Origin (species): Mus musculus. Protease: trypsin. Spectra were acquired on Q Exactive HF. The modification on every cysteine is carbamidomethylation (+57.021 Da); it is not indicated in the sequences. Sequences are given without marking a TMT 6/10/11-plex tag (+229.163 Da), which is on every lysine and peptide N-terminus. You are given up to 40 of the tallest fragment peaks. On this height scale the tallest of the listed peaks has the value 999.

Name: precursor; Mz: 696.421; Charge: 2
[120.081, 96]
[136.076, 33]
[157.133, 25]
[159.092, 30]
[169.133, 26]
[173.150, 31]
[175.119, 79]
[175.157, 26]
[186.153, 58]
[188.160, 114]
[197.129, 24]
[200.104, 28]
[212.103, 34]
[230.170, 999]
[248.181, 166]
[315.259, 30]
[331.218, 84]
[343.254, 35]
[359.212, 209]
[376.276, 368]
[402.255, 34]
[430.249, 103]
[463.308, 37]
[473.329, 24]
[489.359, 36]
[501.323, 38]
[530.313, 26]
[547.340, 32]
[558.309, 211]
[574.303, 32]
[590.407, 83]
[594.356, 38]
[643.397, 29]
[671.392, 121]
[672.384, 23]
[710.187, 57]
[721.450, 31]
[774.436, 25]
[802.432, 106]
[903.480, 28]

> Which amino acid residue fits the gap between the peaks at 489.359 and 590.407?
It works out to 101.048, which fits threonine (T) (residue mass 101.048).

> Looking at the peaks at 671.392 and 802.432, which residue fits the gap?
Gap 131.040: methionine (M), residue mass 131.040.

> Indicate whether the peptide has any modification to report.
No, none to report.

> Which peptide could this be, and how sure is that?
EAQLMTLK 0.99

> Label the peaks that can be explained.
m/z 230.170: whole tag
m/z 331.218: a_1
m/z 359.212: b_1
m/z 376.276: y_1
m/z 402.255: a_2
m/z 430.249: b_2
m/z 489.359: y_2
m/z 530.313: a_3
m/z 558.309: b_3
m/z 590.407: y_3
m/z 643.397: a_4
m/z 671.392: b_4
m/z 721.450: y_4
m/z 774.436: a_5
m/z 802.432: b_5
m/z 903.480: b_6

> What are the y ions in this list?
y1, y2, y3 and y4.

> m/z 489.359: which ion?
Assignment for m/z 489.359: y_2, i.e. the last 2 residues (LK), charge 1+.